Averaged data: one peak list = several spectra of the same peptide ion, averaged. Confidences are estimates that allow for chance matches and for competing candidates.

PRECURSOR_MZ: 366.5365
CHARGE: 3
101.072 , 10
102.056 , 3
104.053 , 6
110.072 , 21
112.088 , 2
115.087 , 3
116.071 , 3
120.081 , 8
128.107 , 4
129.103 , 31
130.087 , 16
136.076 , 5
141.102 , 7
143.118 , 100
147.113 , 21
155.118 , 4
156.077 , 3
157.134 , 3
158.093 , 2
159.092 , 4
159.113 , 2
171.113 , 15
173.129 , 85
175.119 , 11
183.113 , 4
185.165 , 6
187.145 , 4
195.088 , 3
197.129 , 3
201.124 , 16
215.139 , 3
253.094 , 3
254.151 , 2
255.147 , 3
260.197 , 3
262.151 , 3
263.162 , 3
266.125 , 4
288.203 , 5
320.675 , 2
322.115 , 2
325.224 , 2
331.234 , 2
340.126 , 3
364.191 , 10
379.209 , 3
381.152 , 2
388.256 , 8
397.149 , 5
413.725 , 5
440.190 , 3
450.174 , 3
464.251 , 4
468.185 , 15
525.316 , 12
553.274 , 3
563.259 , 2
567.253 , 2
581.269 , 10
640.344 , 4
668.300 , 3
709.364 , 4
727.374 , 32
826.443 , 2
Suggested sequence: GITVSDHGAIK (99%)
Share of listed intensity explained: 76%
Bonds covered: 9 of 10
Protein: Periplasmic beta-glucosidase (bglX, P33363)
Residues: 282-292
Taxon: Escherichia coli
Residues whose order the peaks leave open: G1-I2
Peak annotations:
a2 143.12
internal TV-CO 173.13
y7 727.37
y1-H2O 129.10
y1 147.11
imm(H) 110.07
y1-NH3 130.09
internal TV 201.12
b2 171.11
y5 525.32
y7^2 364.19
y4 388.26
y8^2 413.73
internal SDHG 397.15
internal IT-CO 187.15
internal TV-H2O 183.11
y7-H2O 709.36
y9^2 464.25
y6 640.34
internal HGA 266.13
internal IT 215.14
internal IT-H2O 197.13
y5^2 263.16
internal HGAI 379.21
internal DH 253.09
y2 260.20
internal SDH 340.13
internal HG 195.09
b3-H2O 254.15
internal SDH-H2O 322.12
internal DHGA 381.15
y8 826.44
y3 331.23
y6^2 320.68

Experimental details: The sample material stems from Escherichia coli. Fragment ions were generated by HCD.